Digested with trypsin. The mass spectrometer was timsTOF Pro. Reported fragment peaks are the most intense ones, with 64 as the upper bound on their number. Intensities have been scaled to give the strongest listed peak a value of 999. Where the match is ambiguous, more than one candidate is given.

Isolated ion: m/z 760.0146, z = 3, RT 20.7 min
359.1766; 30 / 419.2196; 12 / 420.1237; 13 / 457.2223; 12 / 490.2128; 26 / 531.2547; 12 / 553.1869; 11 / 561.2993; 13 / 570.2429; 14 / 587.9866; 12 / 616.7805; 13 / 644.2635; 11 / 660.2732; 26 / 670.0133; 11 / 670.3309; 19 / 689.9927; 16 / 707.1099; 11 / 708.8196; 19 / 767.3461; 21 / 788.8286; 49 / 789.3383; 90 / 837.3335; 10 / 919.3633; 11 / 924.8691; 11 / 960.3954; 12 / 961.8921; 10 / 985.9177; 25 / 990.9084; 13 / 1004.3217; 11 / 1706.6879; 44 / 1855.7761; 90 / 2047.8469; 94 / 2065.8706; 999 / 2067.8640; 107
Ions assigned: 490.2128 is PNFM internal | 670.3309 is y7 | 708.8196 is y14^2 | 767.3461 is y8-NH3 | 788.8286 is y15^2 | 2047.8469 is y19-H2O | 2065.8706 is y19
Proposed peptide: VIPNFMC[Carbamidomethyl]QGGDFQNHNGTGGK (0.90)
Modified residues: carbamidomethylation on C7
Elemental formula: C96H144N30O31S2
Monoisotopic mass: 2277.0055 Da
Explained intensity: 65%
Backbone bonds with an ion: 4 of 20
Order not shown by the fragments: V1-I2, P3-M6, Q8-N14, H15-K21